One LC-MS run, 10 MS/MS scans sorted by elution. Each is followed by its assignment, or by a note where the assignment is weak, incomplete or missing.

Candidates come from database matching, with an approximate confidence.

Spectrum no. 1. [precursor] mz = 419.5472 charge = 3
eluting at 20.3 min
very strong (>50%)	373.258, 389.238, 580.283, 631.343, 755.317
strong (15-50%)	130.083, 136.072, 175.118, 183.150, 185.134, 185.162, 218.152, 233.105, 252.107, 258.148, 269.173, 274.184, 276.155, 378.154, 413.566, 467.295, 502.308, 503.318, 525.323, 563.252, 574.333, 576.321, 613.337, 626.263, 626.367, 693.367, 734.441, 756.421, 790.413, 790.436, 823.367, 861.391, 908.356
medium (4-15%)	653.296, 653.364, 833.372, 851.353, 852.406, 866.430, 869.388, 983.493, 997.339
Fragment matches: 276.155 -> y2 +EK, 389.238 -> y3 +I, 252.107 -> b2 +NH, 626.263 -> b5 +PYN, 755.317 -> b6 +E, 378.154 -> b6²⁺, 258.148 -> y2-H2O, 851.353 -> b7-NH3
Putative peptide: NHPYNELIEK (likely)

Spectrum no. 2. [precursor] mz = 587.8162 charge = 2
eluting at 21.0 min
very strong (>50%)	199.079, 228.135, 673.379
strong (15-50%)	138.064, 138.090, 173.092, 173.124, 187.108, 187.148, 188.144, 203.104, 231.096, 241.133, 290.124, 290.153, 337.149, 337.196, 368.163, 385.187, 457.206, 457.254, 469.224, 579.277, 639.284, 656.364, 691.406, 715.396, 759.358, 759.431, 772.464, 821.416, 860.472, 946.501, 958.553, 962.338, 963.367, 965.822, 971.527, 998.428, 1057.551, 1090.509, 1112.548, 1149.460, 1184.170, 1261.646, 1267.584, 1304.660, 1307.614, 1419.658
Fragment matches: no ion series assigned
Putative peptide: unassigned

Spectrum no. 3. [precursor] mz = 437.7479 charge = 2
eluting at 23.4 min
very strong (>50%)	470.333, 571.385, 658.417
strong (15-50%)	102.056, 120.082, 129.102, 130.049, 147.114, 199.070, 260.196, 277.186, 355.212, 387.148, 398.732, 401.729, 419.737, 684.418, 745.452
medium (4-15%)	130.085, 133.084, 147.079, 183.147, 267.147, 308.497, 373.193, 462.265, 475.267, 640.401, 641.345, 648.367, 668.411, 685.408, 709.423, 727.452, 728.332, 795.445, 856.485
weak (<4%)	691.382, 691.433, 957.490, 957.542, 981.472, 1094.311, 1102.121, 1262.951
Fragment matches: 147.114 -> y1 +K, 260.196 -> y2 +L, 470.333 -> y4 +PI, 571.385 -> y5 +T, 658.417 -> y6 +S, 745.452 -> y7 +S, 130.049 -> b1 +(ac)-S, 129.102 -> y1-H2O, 130.085 -> y1-NH3, 277.186 -> y5-H2O²⁺, 640.401 -> y6-H2O, 199.070 -> b2-H2O, 387.148 -> b4-H2O, 102.056 -> a1
Putative peptide: (ac)-SSSTPILK (very likely)
Calculated monoisotopic mass: 873.4807 Da
Share of listed intensity explained: 57%
Source protein: UDP-arabinopyranose mutase (LOC101512249, A0A1S2XF72)

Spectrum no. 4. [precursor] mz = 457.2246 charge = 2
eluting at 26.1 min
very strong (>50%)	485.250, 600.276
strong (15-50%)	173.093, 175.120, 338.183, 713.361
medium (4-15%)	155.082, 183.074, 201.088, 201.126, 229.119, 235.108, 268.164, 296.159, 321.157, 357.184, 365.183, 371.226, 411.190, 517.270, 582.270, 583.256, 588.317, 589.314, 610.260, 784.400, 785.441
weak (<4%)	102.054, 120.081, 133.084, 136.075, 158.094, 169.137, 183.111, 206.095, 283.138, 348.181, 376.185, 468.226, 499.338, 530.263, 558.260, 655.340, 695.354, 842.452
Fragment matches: 175.120 -> y1 +R, 338.183 -> y2 +Y, 485.250 -> y3 +F, 600.276 -> y4 +D, 713.361 -> y5 +L, 357.184 -> y5²⁺, 784.400 -> y6 +A, 201.088 -> b2 +EA, 158.094 -> y1-NH3, 321.157 -> y2-NH3, 468.226 -> y3-NH3, 582.270 -> y4-H2O, 583.256 -> y4-NH3, 695.354 -> y5-H2O, 348.181 -> y5-H2O²⁺, 183.074 -> b2-H2O, 296.159 -> b3-H2O, 411.190 -> b4-H2O, 558.260 -> b5-H2O, 102.054 -> a1, 173.093 -> a2, 229.119 -> int. LD, 376.185 -> int. LDF, 120.081 -> immonium F, 136.075 -> immonium Y
Putative peptide: EALDFYR (near certain)
Calculated monoisotopic mass: 912.4341 Da
Share of listed intensity explained: 81%
Source protein: Carboxypeptidase (LOC101510778, A0A1S2XSD8)

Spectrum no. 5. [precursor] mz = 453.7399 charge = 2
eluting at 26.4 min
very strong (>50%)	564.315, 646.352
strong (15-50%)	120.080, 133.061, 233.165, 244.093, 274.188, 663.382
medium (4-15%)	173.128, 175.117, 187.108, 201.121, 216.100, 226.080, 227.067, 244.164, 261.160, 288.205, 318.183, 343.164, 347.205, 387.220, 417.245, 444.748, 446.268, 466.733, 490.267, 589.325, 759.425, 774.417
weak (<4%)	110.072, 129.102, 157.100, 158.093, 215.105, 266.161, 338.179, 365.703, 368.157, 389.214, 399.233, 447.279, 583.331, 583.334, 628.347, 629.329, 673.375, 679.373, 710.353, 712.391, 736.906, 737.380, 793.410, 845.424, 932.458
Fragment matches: 175.117 -> y1 +R, 288.205 -> y2 +L, 417.245 -> y3 +E, 564.315 -> y4 +F, 663.382 -> y5 +V, 244.093 -> b2 +DQ, 343.164 -> b3 +V, 158.093 -> y1-NH3, 399.233 -> y3-H2O, 646.352 -> y5-NH3, 774.417 -> y6-NH3, 387.220 -> y6-H2O²⁺, 226.080 -> b2-H2O, 227.067 -> b2-NH3, 216.100 -> a2, 120.080 -> immonium F
Putative peptide: DQVFELR (very likely)
Calculated monoisotopic mass: 905.4607 Da
Share of listed intensity explained: 58%
Source protein: GDSL esterase/lipase At3g27950 isoform X2 (LOC101501123, A0A1S2XJS2)

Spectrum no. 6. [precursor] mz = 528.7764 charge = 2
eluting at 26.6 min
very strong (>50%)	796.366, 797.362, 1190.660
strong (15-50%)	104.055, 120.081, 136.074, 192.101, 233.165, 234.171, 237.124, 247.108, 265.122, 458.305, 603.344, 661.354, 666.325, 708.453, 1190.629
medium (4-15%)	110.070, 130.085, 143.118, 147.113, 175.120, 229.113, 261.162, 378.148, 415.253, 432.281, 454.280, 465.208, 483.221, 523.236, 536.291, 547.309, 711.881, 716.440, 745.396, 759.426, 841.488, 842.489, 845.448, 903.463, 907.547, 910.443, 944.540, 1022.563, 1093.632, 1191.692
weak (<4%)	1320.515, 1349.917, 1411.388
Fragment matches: no ion series assigned
Putative peptide: unidentified

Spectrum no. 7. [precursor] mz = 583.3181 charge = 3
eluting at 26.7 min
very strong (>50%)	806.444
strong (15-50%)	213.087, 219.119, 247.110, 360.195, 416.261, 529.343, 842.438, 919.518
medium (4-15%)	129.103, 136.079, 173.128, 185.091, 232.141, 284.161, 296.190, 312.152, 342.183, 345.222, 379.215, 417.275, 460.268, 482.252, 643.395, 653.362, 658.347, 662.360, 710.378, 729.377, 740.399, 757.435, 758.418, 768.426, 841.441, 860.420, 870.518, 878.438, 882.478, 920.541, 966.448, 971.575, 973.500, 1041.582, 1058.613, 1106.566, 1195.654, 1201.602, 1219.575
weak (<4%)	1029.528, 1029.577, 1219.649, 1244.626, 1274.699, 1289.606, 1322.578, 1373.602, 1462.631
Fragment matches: no ion series assigned
Putative peptide: none found

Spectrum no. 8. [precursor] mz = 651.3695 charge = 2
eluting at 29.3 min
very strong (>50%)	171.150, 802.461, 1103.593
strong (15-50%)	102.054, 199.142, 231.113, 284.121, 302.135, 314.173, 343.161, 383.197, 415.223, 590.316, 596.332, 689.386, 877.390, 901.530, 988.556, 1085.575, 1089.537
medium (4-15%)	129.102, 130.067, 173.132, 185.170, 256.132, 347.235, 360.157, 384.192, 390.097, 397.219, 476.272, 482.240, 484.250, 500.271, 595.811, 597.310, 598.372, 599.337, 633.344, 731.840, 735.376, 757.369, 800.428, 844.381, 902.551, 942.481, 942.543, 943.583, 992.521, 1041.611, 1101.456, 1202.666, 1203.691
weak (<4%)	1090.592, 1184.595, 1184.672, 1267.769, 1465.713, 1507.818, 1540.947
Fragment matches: no ion series assigned
Putative peptide: unassigned

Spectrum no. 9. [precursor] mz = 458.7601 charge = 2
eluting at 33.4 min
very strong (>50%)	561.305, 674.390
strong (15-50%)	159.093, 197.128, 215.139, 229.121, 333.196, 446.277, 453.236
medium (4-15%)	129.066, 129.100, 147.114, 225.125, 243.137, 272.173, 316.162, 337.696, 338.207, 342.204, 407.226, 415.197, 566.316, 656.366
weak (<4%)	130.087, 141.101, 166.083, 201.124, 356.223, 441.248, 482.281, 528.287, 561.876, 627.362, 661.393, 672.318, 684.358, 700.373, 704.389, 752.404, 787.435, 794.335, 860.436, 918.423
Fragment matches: 147.114 -> y1 +K, 333.196 -> y2 +W, 446.277 -> y3 +L, 561.305 -> y4 +D, 674.390 -> y5 +L, 337.696 -> y5²⁺, 243.137 -> b2 +EI, 356.223 -> b3 +L, 130.087 -> y1-NH3, 316.162 -> y2-NH3, 656.366 -> y5-H2O, 225.125 -> b2-H2O, 338.207 -> b3-H2O, 453.236 -> b4-H2O, 566.316 -> b5-H2O, 752.404 -> b6-H2O, 215.139 -> a2, 201.124 -> int. LD-CO, 229.121 -> int. LD, 342.204 -> int. ILD, 415.197 -> int. DLW, 528.287 -> int. LDLW, 159.093 -> immonium W
Putative peptide: EILDLWK (very likely)
Calculated monoisotopic mass: 915.5066 Da
Share of listed intensity explained: 82%
Source protein: phosphoserine phosphatase (LOC101498281, A0A1S2Y5X0)

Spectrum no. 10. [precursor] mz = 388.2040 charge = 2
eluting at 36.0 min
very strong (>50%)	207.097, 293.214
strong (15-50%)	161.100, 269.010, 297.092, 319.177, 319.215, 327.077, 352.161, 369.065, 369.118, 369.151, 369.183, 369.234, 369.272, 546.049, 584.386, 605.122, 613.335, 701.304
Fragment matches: no ion series assigned
Putative peptide: no confident match

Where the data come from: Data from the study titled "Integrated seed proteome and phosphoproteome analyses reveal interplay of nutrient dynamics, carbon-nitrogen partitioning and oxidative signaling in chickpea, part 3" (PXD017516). The sample was taken from Cicer arietinum. Digest: trypsin. The instrument was TripleTOF 6600.